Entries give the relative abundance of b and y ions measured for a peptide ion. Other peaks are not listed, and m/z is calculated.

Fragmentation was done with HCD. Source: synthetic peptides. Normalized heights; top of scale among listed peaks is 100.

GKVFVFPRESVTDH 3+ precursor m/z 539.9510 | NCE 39
156.0768 = 100 = y1
186.1237 = 58 = b2
271.1037 = 23 = y2
285.1921 = 22 = b3
372.1514 = 9 = y3
432.2605 = 2 = b4
470.7278 = 8 = y8^2+
471.2198 = 4 = y4
544.2620 = 11 = y9^2+
558.2518 = 2 = y5
593.7962 = 7 = y10^2+
667.3304 = 11 = y11^2+
716.8646 = 3 = y12^2+
940.4483 = 11 = y8
1087.5167 = 9 = y9
1186.5851 = 5 = y10

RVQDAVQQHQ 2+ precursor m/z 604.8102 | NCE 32
147.0764 = 16 = y1
284.1353 = 49 = y2
335.1876 = 6 = b6^2+
399.2169 = 5 = b7^2+
412.1939 = 6 = y3
499.2623 = 30 = b4
531.7756 = 23 = b9^2+
570.2994 = 20 = b5
669.3679 = 47 = b6
710.3580 = 9 = y6
797.4265 = 48 = b7
925.4850 = 100 = b8
1062.5439 = 11 = b9

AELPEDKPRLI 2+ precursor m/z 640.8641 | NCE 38
201.0870 = 70 = b2
314.1711 = 3 = b3
371.2345 = 2 = y6^2+
401.2871 = 3 = y3
435.7558 = 3 = y7^2+
484.2822 = 56 = y8^2+
498.3398 = 39 = y4
540.8242 = 4 = y9^2+
626.4348 = 65 = y5
741.4617 = 41 = y6
870.5043 = 37 = y7
967.5571 = 100 = y8
1080.6411 = 8 = y9

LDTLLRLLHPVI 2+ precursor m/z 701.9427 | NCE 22
328.2231 = 93 = y3
443.2500 = 1 = b4
465.2820 = 24 = y4
538.3348 = 21 = b9^2+
578.3661 = 1 = y5
586.8611 = 13 = b10^2+
587.8871 = 30 = y10^2+
636.3953 = 100 = b11^2+
645.4006 = 9 = y11^2+
691.4501 = 2 = y6
712.4352 = 2 = b6
825.5193 = 2 = b7
847.5512 = 2 = y7
938.6033 = 22 = b8
960.6353 = 2 = y8
1075.6622 = 67 = b9

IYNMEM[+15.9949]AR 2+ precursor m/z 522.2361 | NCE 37
175.1190 = 33 = y1
246.1561 = 15 = y2
277.1547 = 30 = b2
391.1976 = 18 = b3
393.1915 = 21 = y3
522.2341 = 42 = y4
653.2745 = 42 = y5
767.3174 = 100 = y6
930.3808 = 39 = y7